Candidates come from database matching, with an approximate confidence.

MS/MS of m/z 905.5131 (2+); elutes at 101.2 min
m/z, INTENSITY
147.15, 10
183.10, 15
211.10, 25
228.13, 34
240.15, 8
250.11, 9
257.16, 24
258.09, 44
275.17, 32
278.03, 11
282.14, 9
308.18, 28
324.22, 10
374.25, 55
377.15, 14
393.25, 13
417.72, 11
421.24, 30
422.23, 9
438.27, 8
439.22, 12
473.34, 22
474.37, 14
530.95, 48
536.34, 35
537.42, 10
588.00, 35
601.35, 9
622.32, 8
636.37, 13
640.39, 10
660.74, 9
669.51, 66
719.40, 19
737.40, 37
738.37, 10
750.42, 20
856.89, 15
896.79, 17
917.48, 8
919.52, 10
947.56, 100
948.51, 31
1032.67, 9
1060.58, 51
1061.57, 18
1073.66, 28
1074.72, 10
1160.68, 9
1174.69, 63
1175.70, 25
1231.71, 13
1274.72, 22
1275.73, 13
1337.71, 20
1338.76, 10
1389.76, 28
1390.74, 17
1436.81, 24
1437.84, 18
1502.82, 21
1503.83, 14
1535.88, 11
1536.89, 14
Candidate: PPIIDGGSPIINYVVQK (high, 99%)
Modifications: none
Chemical formula: C84H136N20O24
Calculated mass: 1809.0036 Da
Error: +4.4 ppm
Bond coverage: 12 of 16
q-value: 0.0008
Protein: Titin (TTN, Q8WZ42)
Position in protein: 20736-20752
Species: Homo sapiens
Observed mass: 1809.012 Da
Order taken from the database: P1-I3, P9-I10
Fragment ions: 147.15 y1, 257.16 y2-H2O, 275.17 y2, 308.18 b3, 374.25 y3, 393.25 a4, 421.24 b4, 422.23 b4+i, 473.34 y4, 536.34 b5, 537.42 b5+i, 622.32 a7, 636.37 y5, 719.40 b8-H2O, 737.40 b8, 738.37 b8+i, 750.42 y6, 896.79 p-H2O²⁺, 919.52 a10, 947.56 b10, 948.51 b10+i, 1032.67 a11, 1060.58 b11, 1061.57 b11+i, 1073.66 y9, 1074.72 y9+i, 1160.68 y10, 1174.69 b12, 1175.70 b12+i, 1274.72 y12, 1275.73 y12+i, 1337.71 b13, 1338.76 b13+i, 1389.76 y13, 1390.74 y13+i, 1436.81 b14, 1437.84 b14+i, 1502.82 y14, 1503.83 y14+i, 1535.88 b15

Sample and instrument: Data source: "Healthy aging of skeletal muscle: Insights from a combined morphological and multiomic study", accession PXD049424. The sample derives from Homo sapiens. Experimental condition: material: skeletal muscle biopsy; clinical group: healthy (no neuromuscular disorder); extract: whole tissue protein lysate, tryptic digest. Proteins were proteolysed with trypsin. Precursors were fragmented using HCD; instrument: Orbitrap Fusion Lumos. Fragment tolerance: 0.5 m/z.